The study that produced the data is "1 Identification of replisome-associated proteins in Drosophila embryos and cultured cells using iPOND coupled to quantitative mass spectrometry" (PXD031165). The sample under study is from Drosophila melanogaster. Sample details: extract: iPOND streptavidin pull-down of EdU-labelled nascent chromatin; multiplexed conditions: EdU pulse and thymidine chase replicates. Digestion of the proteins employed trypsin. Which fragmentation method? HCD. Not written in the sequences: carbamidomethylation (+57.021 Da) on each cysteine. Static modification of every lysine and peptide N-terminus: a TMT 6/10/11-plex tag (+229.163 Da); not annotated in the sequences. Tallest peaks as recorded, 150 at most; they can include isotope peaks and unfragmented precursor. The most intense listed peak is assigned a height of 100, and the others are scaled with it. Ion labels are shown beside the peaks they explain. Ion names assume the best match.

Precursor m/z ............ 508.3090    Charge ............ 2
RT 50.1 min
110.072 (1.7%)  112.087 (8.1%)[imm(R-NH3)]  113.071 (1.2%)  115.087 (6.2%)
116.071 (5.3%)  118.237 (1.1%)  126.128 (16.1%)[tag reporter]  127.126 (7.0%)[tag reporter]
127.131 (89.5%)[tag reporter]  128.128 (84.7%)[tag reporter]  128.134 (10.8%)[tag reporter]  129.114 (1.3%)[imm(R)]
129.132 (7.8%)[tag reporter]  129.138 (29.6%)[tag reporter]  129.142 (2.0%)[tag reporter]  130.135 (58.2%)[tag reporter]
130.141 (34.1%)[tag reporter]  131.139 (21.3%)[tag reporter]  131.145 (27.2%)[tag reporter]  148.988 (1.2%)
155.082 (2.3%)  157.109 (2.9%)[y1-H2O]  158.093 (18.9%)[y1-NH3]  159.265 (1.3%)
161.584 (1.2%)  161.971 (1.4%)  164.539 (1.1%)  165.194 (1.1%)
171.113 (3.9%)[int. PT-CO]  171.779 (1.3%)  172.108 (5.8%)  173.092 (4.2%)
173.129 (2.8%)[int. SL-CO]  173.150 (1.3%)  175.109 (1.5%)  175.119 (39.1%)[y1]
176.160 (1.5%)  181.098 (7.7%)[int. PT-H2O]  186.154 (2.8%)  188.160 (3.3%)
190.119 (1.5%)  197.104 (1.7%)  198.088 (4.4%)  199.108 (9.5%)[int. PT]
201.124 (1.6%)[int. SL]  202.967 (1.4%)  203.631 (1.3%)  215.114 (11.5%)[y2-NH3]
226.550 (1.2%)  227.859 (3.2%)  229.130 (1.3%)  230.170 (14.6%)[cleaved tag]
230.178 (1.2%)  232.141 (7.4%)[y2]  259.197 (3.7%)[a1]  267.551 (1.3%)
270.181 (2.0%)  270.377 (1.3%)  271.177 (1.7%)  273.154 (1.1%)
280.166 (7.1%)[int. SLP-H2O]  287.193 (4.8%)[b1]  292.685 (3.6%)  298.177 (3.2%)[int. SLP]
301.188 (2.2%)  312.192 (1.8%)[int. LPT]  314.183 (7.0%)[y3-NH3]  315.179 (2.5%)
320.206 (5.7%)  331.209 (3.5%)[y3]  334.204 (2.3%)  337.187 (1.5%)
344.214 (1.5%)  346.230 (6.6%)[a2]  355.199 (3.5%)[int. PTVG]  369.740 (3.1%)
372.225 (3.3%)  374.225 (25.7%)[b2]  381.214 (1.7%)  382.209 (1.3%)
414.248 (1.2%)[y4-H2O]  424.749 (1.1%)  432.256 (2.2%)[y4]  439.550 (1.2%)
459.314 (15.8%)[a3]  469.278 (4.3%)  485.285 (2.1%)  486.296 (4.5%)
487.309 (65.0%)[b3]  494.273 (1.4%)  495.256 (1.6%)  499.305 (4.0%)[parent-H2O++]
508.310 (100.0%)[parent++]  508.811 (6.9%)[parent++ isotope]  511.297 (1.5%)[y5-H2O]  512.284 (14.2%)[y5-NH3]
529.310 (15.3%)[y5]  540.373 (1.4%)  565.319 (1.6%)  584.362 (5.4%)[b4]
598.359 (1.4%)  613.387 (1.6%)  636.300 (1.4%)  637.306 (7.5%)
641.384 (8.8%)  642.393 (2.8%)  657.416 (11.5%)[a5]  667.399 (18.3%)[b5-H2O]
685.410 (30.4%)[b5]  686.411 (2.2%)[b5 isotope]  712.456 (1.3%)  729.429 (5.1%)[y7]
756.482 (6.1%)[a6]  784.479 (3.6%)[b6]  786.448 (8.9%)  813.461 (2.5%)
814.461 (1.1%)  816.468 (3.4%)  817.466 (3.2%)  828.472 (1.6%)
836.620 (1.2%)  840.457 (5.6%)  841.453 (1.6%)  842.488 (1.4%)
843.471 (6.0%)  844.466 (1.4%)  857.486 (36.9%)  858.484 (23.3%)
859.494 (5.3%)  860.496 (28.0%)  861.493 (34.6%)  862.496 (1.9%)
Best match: GSLPTVGR, probability 0.99
PTMs: only the fixed ones | Molecular formula: C41[13C]4H79N12[15N]O13 | Intensity explained: 74% | Protein: Mitochondrial 2-oxoglutarate/malate carrier protein (Dmel\CG1907, Q9VAJ9) | Precursor neutral mass: 1014.603 Da | Order not shown by the fragments: none